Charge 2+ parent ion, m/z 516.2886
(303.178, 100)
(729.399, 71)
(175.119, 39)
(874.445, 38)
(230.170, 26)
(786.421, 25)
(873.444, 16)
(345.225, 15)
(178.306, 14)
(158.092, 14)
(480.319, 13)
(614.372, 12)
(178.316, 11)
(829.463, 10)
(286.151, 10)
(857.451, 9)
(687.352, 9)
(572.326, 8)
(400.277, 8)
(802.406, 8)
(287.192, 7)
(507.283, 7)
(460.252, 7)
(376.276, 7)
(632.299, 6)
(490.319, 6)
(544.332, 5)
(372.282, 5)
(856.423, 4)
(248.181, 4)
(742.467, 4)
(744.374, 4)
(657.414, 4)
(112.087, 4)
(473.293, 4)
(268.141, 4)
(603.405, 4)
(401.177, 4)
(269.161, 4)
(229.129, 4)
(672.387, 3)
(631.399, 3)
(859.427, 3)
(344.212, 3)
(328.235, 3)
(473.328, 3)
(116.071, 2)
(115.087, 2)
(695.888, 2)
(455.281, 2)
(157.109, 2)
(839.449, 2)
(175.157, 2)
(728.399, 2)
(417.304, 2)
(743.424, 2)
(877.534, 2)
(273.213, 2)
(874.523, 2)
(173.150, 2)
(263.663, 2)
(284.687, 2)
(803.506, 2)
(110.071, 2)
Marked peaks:
- 175.119: y_1
- 303.178: y_3
- 632.299: y_6
- 287.192: b_1
- 400.277: b_2
- 614.372: b_4
- 729.399: b_5
- 786.421: b_6
- 857.451: b_7
- 157.109: y_1-H2O
- 158.092: y_1-NH3
- 229.129: y_2-NH3
- 286.151: y_3-NH3
- 401.177: y_4-NH3
- 839.449: b_7-H2O
- 372.282: a_2
- 829.463: a_7
- 507.283: parent-H2O^2
- 112.087: R-NH3 immonium
- 230.170: intact tag
Peptide: (+229.16)-GLDVDGAR
Chance of being right: 95%
Could also be: none in contention
Chemical formula: C40[13C]4H75N12[15N]O15
Monoisotopic mass: 1030.5610 Da
Matched intensity: 60%
Bonds covered: 6 of 7
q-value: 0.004

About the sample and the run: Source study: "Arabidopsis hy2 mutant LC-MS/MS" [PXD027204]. Sample source (organism): Arabidopsis thaliana. The protein sample was treated with trypsin for digestion. Instrument used: Orbitrap Fusion Lumos. Fragmentation used: HCD.